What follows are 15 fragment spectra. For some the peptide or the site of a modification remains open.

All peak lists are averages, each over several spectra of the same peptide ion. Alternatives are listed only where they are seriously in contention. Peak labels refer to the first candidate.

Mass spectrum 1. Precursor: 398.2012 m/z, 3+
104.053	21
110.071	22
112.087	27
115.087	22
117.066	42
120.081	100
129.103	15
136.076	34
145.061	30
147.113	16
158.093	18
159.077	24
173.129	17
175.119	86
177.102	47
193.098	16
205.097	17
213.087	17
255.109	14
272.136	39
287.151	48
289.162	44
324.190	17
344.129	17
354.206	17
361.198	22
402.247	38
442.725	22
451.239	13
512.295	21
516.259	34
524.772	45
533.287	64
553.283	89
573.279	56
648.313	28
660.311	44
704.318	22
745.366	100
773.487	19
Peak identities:
- y1 +R, 175.119
- y2 +N, 289.162
- y3 +I, 402.247
- y4 +M, 533.287
- y5 +D, 648.313
- y6 +P, 745.366
- y7^2+ +R, 451.239
- y8^2+ +F, 524.772
- y9^2+ +G, 553.283
- b2 +SG, 145.061
- b6, 660.311
- y1-NH3, 158.093
- y2-NH3, 272.136
- y4-NH3, 516.259
- y7-NH3^2+, 442.725
- a2, 117.066
- internal GF-CO, 177.102
- internal GF, 205.097
- internal PD, 213.087
- internal PDM, 344.129
- internal GFR, 361.198
- immonium M, 104.053
- immonium R-NH3, 112.087
- immonium F, 120.081
Sequences that fit: {"SGFRPDMINR": 0.99}
Explained intensity: 72% | Backbone bonds with an ion: 9 of 9 | Protein: Glutaredoxin-like protein NrdH (nrdH, P0AC65)

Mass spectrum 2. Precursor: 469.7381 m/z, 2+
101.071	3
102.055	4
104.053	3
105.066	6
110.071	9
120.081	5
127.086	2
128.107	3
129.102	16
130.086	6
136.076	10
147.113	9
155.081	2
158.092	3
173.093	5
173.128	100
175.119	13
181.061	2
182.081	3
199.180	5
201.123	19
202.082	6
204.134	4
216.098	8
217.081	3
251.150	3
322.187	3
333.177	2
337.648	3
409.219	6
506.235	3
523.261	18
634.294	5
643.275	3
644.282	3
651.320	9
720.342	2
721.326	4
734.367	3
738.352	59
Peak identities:
- y1 +R, 175.119
- y2 +F, 322.187
- y3 +S, 409.219
- y4 +N, 523.261
- y5 +Q, 651.320
- y6 +S, 738.352
- b2 +SL, 201.123
- y1-NH3, 158.092
- y4-NH3, 506.235
- y5-NH3, 634.294
- y6-H2O, 720.342
- y6-NH3, 721.326
- a2, 173.128
- internal NS, 202.082
- internal SQ, 216.098
- immonium Q, 101.071
- immonium F, 120.081
Sequences that fit: {"SLSQNSFR": 0.99}
Explained intensity: 71% | Backbone bonds with an ion: 6 of 7

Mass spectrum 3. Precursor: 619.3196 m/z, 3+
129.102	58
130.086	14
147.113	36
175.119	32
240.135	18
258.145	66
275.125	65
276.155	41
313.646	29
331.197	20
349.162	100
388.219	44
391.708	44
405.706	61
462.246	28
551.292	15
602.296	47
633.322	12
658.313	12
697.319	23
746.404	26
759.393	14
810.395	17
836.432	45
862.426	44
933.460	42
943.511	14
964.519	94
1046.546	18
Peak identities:
- y1 +K, 147.113
- y2 +E, 276.155
- y9, 862.426
- y10 +A, 933.460
- y11 +I, 1046.546
- b6^2+, 313.646
- b7 +A, 697.319
- b7^2+, 349.162
- b8 +I, 810.395
- b8^2+, 405.706
- b9^2+ +I, 462.246
- y1-H2O, 129.102
- y1-NH3, 130.086
- y2-H2O, 258.145
- b7-CH4SO, 633.322
- b8-CH4SO, 746.404
Sequences that fit: {"RM[+15.9949]GHAGAIIAGGKGTADEK": 0.90}
Explained intensity: 57% | Backbone bonds with an ion: 7 of 18 | Protein: Succinate--CoA ligase [ADP-forming] subunit alpha (sucD, P0AGE9)

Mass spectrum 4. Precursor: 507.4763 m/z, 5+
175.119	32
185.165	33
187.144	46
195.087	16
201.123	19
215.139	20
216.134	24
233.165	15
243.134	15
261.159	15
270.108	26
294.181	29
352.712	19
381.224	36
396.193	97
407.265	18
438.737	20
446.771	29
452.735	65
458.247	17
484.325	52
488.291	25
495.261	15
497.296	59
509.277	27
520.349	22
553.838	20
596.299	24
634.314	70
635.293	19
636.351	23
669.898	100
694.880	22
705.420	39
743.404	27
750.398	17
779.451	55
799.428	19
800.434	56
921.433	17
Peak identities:
- y2 +FK, 294.181
- y3 +L, 407.265
- y4 +L, 520.349
- y12^2+, 694.880
- b6^2+, 396.193
- b7^2+ +I, 452.735
- b8^2+ +I, 509.277
- b15^3+, 596.299
- b16^3+ +N, 634.314
- y13-NH3^2+, 750.398
Sequences that fit: {"RRYEGEIIQSDRPGENILLFK": 0.90}
Explained intensity: 30% | Backbone bonds with an ion: 9 of 20 | Protein: Lactaldehyde dehydrogenase (aldA, P25553)

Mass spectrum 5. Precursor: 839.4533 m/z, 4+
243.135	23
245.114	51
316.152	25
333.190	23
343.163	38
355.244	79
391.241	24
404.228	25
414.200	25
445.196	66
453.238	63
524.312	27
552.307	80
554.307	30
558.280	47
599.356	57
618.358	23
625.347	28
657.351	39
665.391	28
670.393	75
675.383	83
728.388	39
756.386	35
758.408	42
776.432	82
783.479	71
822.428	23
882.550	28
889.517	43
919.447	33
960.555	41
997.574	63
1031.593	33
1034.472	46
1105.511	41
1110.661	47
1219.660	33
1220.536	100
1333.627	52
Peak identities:
- y3 +GTR, 333.190
- y4 +A, 404.228
- y6 +TL, 618.358
- y7 +G, 675.383
- y8 +T, 776.432
- y9 +L, 889.517
- y10 +A, 960.555
- y11 +A, 1031.593
- y13 +GM, 1219.660
- y16^2+ +PQA, 758.408
Sequences that fit: {"SAPLTWVGALGSILLAMASPQAGMAALTGTLAGTR": 0.90}
Explained intensity: 24% | Backbone bonds with an ion: 10 of 34 | Protein: Beta-barrel assembly-enhancing protease (bepA, P66948)

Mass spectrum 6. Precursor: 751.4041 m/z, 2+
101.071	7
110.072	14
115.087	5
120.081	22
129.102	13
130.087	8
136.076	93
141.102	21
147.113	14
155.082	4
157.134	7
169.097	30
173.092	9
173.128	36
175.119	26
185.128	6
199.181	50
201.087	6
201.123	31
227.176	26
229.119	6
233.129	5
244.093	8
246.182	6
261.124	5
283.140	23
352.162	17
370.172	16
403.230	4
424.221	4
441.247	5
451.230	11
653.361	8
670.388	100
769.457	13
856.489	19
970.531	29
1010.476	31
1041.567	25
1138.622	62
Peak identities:
- y1 +R, 175.119
- y3 +VE, 403.230
- y6 +PAV, 670.388
- y7 +V, 769.457
- y8 +S, 856.489
- y9 +N, 970.531
- y10 +A, 1041.567
- y11 +P, 1138.622
- b2 +SL, 201.123
- y6-NH3, 653.361
- a2, 173.128
- internal PA-CO, 141.102
- internal PA, 169.097
- internal VE, 229.119
- internal YP-CO, 233.129
- internal YP, 261.124
- internal PAN, 283.140
- internal PANS, 370.172
- immonium Y, 136.076
Sequences that fit: {"SLYPANSVPAVVER": 0.99}
Explained intensity: 67% | Backbone bonds with an ion: 9 of 13 | Protein: Isocitrate lyase (aceA, P0A9G6)

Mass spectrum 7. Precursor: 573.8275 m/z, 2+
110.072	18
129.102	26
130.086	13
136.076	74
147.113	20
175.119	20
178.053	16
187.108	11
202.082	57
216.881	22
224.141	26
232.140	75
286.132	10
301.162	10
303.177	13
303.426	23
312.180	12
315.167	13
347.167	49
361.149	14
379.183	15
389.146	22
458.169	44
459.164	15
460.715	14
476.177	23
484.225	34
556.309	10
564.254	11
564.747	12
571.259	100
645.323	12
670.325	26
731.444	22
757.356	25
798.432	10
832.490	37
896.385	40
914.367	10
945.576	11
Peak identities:
- y1 +K, 147.113
- y7, 731.444
- y8 +T, 832.490
- y9 +L, 945.576
- b2 +SN, 202.082
- b3 +L, 315.167
- b6 +TTQ, 645.323
- y1-H2O, 129.102
- y1-NH3, 130.086
Sequences that fit: {"SNLTTQGLGKK": 0.99}
Explained intensity: 21% | Backbone bonds with an ion: 5 of 10 | Protein: Putative lipoprotein YfiB (yfiB, P07021)

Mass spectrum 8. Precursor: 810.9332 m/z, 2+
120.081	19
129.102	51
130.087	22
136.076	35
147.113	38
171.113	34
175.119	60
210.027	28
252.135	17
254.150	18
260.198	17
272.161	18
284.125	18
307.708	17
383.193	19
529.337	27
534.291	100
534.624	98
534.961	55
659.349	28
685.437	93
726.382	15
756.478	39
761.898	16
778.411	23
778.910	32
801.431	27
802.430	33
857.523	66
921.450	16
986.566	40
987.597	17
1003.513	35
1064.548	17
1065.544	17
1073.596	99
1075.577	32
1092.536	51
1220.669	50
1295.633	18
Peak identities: no assignments
Sequences that fit: no confident match

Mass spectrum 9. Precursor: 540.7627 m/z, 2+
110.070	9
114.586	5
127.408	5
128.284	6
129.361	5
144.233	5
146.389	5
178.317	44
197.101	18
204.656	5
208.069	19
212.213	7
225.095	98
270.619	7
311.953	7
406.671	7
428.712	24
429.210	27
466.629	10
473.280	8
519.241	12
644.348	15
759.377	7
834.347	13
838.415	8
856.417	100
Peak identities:
- y4, 473.280
- y6 +GN, 644.348
- y7 +N[+0.9840], 759.377
- y8 +P, 856.417
- y8^2+, 428.712
- b2 +SH, 225.095
- a2, 197.101
- immonium H, 110.070
Sequences that fit: {"SHPN[+0.9840]GNAVQR": 0.90}
Explained intensity: 58% | Backbone bonds with an ion: 4 of 9 | Protein: Putative transposon gamma-delta 80.3 kDa protein (tnpX, Q00042)

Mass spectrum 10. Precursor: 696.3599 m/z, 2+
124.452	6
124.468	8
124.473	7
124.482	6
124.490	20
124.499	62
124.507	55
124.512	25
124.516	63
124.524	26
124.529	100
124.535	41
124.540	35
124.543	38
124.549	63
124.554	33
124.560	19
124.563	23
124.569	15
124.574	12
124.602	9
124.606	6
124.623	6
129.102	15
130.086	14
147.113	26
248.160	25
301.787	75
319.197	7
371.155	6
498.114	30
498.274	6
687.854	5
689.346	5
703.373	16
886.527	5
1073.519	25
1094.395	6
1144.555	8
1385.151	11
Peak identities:
- y1 +K, 147.113
- y2 +T, 248.160
- y3 +A, 319.197
- y7, 689.346
- b7, 703.373
- b11, 1073.519
- b12 +A, 1144.555
- y1-H2O, 129.102
- y1-NH3, 130.086
Sequences that fit: {"RGLTSSTPTGDATK": 0.90}
Explained intensity: 15% | Backbone bonds with an ion: 4 of 13 | Protein: Acyl-coenzyme A dehydrogenase (fadE, Q47146)

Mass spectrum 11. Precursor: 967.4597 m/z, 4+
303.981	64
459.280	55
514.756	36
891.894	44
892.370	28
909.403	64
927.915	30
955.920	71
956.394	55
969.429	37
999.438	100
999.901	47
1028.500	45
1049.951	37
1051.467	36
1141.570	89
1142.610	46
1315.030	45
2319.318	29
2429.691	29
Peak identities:
- y3 +QRR, 459.280
- y16^2+, 891.894
- y18^2+ +GA, 955.920
- y19^2+ +S, 999.438
- y20^2+ +T, 1049.951
- y27^3+, 909.403
- b10, 1028.500
- b10^2+, 514.756
- b11 +L, 1141.570
Sequences that fit: {"SDNGASNLLRLPPASSSTTSGASNTSSTSQGDIMDQRR": 0.60, "something else": 0.40}

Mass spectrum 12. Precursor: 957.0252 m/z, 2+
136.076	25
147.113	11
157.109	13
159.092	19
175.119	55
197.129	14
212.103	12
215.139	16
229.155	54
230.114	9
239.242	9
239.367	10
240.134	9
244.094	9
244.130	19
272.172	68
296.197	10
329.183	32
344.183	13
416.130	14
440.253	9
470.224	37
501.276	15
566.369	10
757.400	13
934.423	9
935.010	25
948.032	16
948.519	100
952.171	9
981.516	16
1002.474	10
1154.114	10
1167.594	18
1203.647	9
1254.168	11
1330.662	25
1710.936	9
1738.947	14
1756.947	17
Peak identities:
- y1 +R, 175.119
- y15, 1756.947
- b9, 981.516
- b10 +W, 1167.594
- b11 +Y, 1330.662
- b15, 1738.947
- y1-H2O, 157.109
- y5-NH3, 566.369
- a15, 1710.936
- precursor-NH3^2+, 948.519
- internal ATG-H2O, 212.103
- internal ATG, 230.114
- internal PVV, 296.197
- immonium Y, 136.076
- immonium W, 159.092
Sequences that fit: {"RFATGTYALWYPVVLR": 0.90}
Explained intensity: 44% | Backbone bonds with an ion: 5 of 15

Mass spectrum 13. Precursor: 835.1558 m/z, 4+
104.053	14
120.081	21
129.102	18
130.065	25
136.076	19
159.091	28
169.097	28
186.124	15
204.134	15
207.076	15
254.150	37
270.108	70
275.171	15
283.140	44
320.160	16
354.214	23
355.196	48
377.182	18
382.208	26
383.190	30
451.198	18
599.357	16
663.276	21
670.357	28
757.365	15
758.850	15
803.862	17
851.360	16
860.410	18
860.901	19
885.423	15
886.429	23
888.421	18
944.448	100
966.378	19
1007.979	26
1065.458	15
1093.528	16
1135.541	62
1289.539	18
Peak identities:
- y22^3+, 860.410
- b5, 599.357
- b7 +C[+57.0215]E, 888.421
- y1-H2O, 129.102
- b19-NH3^2+, 1135.541
- immonium M, 104.053
- immonium Y, 136.076
- immonium W, 159.091
Sequences that fit: {"RLDTLC[+57.0215]ELN[+0.9840]VMEQVYNLGHSTIMQSAWK": 0.35, "RLDTLC[+57.0215]ELNVMEQVYN[+0.9840]LGHSTIMQSAWK": 0.20, "something else": 0.45}
Localization is not certain.

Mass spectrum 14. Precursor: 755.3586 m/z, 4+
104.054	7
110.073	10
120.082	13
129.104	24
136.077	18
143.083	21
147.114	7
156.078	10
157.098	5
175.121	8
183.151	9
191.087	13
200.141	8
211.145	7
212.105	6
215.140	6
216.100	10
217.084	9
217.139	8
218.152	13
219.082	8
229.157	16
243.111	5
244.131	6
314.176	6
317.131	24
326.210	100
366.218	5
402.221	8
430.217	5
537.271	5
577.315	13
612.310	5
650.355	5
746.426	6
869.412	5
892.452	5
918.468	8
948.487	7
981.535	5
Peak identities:
- y1 +K, 147.114
- y2 +A, 218.152
- y5 +FGD, 537.271
- y6 +L, 650.355
- y8 +HM, 918.468
- y16^2+, 948.487
- b2 +SM, 219.082
- y1-H2O, 129.104
- y2-H2O, 200.141
- a2, 191.087
- immonium M, 104.054
- immonium H, 110.073
- immonium F, 120.082
- immonium Y, 136.077
Sequences that fit: {"SMNTGYAGVQNPLFFKEN[+0.9840]THMLFGDAK": 0.60, "SMNTGYAGVQN[+0.9840]PLFFKENTHMLFGDAK": 0.15, "SMN[+0.9840]TGYAGVQNPLFFKENTHMLFGDAK": 0.15}
Localization is not certain.
Protein: NAD(P) transhydrogenase subunit beta (pntB, P0AB67)

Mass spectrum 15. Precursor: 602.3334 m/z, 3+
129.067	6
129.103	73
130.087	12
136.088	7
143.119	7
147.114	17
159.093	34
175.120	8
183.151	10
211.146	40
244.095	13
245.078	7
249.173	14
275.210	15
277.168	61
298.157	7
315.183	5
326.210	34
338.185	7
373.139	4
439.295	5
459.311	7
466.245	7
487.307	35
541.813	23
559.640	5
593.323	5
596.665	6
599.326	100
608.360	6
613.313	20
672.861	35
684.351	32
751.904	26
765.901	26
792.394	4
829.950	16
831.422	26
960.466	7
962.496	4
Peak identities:
- y1 +K, 147.114
- y2 +K, 275.210
- y4 +FW, 608.360
- b9^2+, 541.813
- b10^2+ +D, 599.326
- b11^2+ +F, 672.861
- b12^2+ +W, 765.901
- b13^2+ +K, 829.950
- y1-H2O, 129.103
- y1-NH3, 130.087
- precursor-NH3^3+, 596.665
- immonium W, 159.093
Sequences that fit: {"RRPPITVFDDFWKK": 0.90}
Explained intensity: 47% | Backbone bonds with an ion: 5 of 13 | Protein: NH(3)-dependent NAD(+) synthetase (nadE, P18843)

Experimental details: The sample was taken from Escherichia coli. Fragmented using HCD.